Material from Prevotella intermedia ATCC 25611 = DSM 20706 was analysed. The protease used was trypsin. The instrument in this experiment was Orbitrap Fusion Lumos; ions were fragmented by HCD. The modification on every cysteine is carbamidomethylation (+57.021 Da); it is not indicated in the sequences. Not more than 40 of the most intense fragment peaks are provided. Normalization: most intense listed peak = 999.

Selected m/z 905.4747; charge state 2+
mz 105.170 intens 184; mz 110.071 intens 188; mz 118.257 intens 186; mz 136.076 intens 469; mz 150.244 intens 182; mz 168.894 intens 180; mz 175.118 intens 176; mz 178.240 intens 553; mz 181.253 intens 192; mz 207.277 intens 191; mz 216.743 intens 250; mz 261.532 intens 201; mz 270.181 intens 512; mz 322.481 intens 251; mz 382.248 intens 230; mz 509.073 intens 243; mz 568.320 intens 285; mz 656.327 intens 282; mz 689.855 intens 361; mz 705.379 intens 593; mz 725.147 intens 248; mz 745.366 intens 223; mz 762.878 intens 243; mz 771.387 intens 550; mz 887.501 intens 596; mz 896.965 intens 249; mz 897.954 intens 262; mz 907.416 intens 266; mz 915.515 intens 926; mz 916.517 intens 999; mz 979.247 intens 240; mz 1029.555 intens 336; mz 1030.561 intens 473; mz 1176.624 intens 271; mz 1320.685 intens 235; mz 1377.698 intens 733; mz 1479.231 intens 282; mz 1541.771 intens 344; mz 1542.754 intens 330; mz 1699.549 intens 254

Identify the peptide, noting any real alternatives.
VGIYGGSFNPIHNGHIK
Confidence in the match: 99%

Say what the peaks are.
ion	m/z
immonium H	110.071
immonium Y	136.076
b3	270.181
y5	568.320
int(PIHNGH)	656.327
y6	705.379
precursor-NH3²⁺	896.965
y8	915.515
y8+i	916.517
y9	1029.555
y10	1176.624
y12	1320.685
y13	1377.698

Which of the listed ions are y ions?
y5, y6, y8, y9, y10, y12 and y13.